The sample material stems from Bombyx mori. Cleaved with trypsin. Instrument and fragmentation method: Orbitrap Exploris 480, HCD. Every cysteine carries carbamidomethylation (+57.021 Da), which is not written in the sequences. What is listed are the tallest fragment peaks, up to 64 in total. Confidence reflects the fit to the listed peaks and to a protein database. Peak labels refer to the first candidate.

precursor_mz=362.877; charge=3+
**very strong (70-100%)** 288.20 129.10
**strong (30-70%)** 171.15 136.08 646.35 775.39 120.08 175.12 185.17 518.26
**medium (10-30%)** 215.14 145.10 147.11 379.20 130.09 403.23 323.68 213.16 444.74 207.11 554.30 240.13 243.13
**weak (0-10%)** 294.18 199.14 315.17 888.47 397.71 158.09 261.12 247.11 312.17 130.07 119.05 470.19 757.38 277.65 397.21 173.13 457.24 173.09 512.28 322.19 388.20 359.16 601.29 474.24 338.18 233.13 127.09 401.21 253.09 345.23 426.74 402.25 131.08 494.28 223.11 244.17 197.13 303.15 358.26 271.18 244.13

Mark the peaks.
175.12 y1 +R, 288.20 y2 +L, 403.23 y3 +D, 518.26 y4 +N[Deamidated], 646.35 y5 +K, 323.68 y5^2, 775.39 y6 +E, 388.20 y6^2, 444.74 y7^2 +L, 494.28 y8^2 +V, 199.14 b2 +VV, 158.09 y1-17, 271.18 y2-17, 757.38 y6-18, 379.20 y6-18^2, 171.15 a2, 185.17 internal-VL-28, 213.16 internal-VL, 215.14 internal-LE-28, 243.13 internal-LE, 359.16 internal-KN[Deamidated]D

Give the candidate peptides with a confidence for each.
VVLEKN[Deamidated]DLR
ID confidence: 0.99

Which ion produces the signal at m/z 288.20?
The peak at m/z 288.20 is y2: the last 2 residues (LR), charge 1+.